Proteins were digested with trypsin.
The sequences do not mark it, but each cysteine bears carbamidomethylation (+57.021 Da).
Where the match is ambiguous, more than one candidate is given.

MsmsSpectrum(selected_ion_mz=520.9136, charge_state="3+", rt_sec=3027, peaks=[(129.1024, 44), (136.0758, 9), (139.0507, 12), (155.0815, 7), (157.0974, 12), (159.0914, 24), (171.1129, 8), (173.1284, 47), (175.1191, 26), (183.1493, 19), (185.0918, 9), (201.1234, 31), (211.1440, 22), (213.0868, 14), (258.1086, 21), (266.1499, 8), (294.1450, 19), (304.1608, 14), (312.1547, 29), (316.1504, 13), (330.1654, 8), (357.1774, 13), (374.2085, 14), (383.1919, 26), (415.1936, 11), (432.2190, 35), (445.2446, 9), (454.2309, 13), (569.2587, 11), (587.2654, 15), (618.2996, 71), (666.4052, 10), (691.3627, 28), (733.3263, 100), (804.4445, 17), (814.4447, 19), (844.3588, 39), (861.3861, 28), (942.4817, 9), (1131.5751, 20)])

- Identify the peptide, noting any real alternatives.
  ETVAADLQDWQER [0.99]

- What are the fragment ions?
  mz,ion
733.3263,y5
618.2996,y4
173.1284,TV-CO internal
844.3588,y6-NH3
432.2190,y3
201.1234,TV internal
312.1547,b3-H2O
861.3861,y6
383.1919,b4-H2O
175.1191,y1
159.0914,W immonium
258.1086,QE internal
587.2654,b6
304.1608,y2
213.0868,b2-H2O
357.1774,DLQ internal
454.2309,b5-H2O
569.2587,b6-H2O
415.1936,y3-NH3
330.1654,b3
171.1129,VA internal

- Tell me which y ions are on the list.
  y1, y2, y3, y4, y5 and y6.

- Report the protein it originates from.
  Uncharacterized protein (SMACR_08016, A0A8S8ZWG8), residues 395 to 407.